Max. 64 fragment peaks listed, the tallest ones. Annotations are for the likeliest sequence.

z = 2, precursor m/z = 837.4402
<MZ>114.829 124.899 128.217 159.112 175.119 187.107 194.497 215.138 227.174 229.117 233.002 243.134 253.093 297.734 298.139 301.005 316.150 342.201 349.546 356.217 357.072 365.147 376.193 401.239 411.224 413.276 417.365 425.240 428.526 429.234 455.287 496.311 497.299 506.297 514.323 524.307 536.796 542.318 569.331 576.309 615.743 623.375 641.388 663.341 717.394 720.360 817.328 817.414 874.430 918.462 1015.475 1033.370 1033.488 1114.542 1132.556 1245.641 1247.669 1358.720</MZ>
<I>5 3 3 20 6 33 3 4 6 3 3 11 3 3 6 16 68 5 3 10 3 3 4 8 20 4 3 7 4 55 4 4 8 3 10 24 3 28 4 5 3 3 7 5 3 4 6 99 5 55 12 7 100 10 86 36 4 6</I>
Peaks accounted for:
- 175.119: y1 +R
- 376.193: y3 +SN
- 576.309: y4 +K[Lactyl]
- 663.341: y5 +S
- 720.360: y6 +G
- 817.414: y7 +P
- 918.462: y8 +T
- 1033.488: y9 +D
- 1132.556: y10 +V
- 1245.641: y11 +L
- 1358.720: y12 +L
- 187.107: b2 +SV
- 316.150: b3 +E
- 429.234: b4 +L
- 542.318: b5 +L
- 641.388: b6 +V
- 1015.475: y9-H2O
- 1114.542: y10-H2O
- 298.139: b3-H2O
- 411.224: b4-H2O
- 524.307: b5-H2O
- 623.375: b6-H2O
- 159.112: a2
- 401.239: a4
- 514.323: a5
- 215.138: EL-CO internal
- 227.174: LL internal
- 229.117: VE internal
- 243.134: EL internal
- 342.201: VEL internal
- 356.217: ELL internal
- 455.287: VELL internal
Putative IDs:
1. SVELLVDTPGSK[Lactyl]SNR (confidence 0.90)
Molecular formula: C70H120N20O27; Calculated monoisotopic mass: 1672.8632 Da; Explained intensity: 86%; Backbone bonds with an ion: 12 of 14; Protein: Apolipophorins (LOC113210405, A0A9C6UD72)

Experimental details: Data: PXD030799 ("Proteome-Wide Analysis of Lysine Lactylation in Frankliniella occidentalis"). Sample source (organism): Frankliniella sp. BIOUG14947-G11. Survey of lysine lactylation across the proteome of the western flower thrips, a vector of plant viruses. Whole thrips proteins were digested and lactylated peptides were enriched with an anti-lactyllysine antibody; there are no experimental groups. Experimental condition: material: whole insect; extract: anti-lactyllysine immunoaffinity enrichment. The proteins underwent trypsin digestion. Which instrument and fragmentation? Q Exactive HF and HCD.